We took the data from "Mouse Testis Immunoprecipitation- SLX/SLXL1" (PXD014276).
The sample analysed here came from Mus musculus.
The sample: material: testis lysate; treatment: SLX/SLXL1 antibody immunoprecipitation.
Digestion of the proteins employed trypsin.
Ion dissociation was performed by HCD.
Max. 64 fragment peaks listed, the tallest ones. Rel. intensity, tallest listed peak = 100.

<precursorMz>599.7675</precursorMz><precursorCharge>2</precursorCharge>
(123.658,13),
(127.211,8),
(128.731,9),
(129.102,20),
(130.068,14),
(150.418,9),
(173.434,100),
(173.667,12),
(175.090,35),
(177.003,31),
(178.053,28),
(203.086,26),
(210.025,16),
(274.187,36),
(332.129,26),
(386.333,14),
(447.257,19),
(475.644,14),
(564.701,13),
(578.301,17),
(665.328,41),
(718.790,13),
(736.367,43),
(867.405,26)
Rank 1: MAEMASMGVGSK (high)
Mods: none | Elemental formula: C47H83N13O17S3 | Calculated monoisotopic mass: 1197.5192 Da | Mass error: +1.0 ppm | Intensity explained: 43% | Bonds covered: 6 of 11
Interpreted peaks:
(123.658,13) <n/a>,
(127.211,8) <n/a>,
(128.731,9) <n/a>,
(129.102,20) <y1-H2O>,
(130.068,14) <n/a>,
(150.418,9) <n/a>,
(173.434,100) <n/a>,
(173.667,12) <n/a>,
(175.090,35) <a2>,
(177.003,31) <n/a>,
(178.053,28) <n/a>,
(203.086,26) <b2>,
(210.025,16) <n/a>,
(274.187,36) <n/a>,
(332.129,26) <b3>,
(386.333,14) <n/a>,
(447.257,19) <y5>,
(475.644,14) <n/a>,
(564.701,13) <n/a>,
(578.301,17) <y6>,
(665.328,41) <y7>,
(718.790,13) <n/a>,
(736.367,43) <y8>,
(867.405,26) <y9>